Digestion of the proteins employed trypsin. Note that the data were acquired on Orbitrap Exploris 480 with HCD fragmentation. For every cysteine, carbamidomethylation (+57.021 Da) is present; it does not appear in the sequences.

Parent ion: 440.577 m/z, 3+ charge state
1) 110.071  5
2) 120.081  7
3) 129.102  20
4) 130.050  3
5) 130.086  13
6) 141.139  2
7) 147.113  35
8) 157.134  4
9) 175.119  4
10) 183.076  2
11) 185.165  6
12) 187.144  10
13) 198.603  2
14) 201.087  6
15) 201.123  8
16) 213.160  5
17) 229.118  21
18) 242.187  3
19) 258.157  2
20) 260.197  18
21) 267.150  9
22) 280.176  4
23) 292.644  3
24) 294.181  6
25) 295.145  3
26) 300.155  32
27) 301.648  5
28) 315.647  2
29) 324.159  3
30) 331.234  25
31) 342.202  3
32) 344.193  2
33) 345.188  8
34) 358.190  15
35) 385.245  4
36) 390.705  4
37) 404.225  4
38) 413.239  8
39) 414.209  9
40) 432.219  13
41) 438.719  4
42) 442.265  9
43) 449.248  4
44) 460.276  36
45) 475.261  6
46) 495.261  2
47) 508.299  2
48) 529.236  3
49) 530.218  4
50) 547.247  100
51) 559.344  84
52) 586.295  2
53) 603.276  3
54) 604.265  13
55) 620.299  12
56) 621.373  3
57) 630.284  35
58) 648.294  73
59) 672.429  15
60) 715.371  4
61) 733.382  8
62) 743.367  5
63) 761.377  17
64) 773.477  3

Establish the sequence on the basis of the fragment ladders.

In neutral form, the 3+ precursor at m/z 440.577 has a mass of 1318.709 Da.

y ladder from the C-terminus, baseline water + proton = 19.018:
y1 147.113: +128.095 = K
y2 260.197: +113.084 = L/I
y3 331.234: +71.037 = A
y4 460.276: +129.042 = E
y5 559.344: +99.068 = V
y6 672.429: +113.085 = L/I
y7 773.477: +101.048 = T
Interval from the last y ion to the full peptide (MH+): 546.24 = a gap, not read here

b-ion ladder, read starting at the N-terminus, from a single proton (1.007):
b2 258.157: +257.150 = possibly E + K, or R + T
b3 345.188: +87.031 = S
b4 432.219: +87.031 = S
b5 547.247: +115.028 = D
b6 648.294: +101.047 = T
b7 761.377: +113.083 = L/I

These singly charged ions give only part of the sequence: {257.150}SSDTLVEALK. Any L could be I.

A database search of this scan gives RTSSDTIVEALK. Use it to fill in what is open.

The gap of 257.150 is RT, calculated 257.149.
Calculated mass 1318.709 Da; observed 1318.709 Da.

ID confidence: confident, 99%
Peak labels: y1-H2O 129.102 | y1-NH3 130.086 | y1 147.113 | int. EA-H2O 183.076 | int. IV-CO 185.165 | int. EA 201.087 | int. VE-CO 201.123 | int. IV 213.160 | int. VE 229.118 | y2-H2O 242.187 | b2 258.157 | y2 260.197 | y5 2+ 280.176 | int. VEA 300.155 | b6-H2O 2+ 315.647 | y3 331.234 | int. IVE 342.202 | b3 345.188 | a4 404.225 | int. IVEA 413.239 | b4-H2O 414.209 | b4 432.219 | y4-H2O 442.265 | y4 460.276 | b5-H2O 529.236 | b5-NH3 530.218 | b5 547.247 | y5 559.344 | a6 620.299 | b6-H2O 630.284 | b6 648.294 | y6 672.429 | a7 733.382 | b7-H2O 743.367 | b7 761.377 | y7 773.477